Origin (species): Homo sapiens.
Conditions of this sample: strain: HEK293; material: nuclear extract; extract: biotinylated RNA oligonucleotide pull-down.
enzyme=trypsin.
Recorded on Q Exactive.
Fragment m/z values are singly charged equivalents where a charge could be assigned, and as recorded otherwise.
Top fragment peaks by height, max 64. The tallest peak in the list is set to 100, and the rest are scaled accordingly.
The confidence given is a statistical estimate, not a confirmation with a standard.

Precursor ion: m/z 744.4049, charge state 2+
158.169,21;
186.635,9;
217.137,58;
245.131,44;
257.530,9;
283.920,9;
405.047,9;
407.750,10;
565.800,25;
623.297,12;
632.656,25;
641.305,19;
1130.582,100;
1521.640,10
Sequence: MIIPSLEELDSLK
Reliability: 60%
Identified fragments: 1130.582: y10+, 217.137: a2+, 245.131: b2+, 565.800: y10++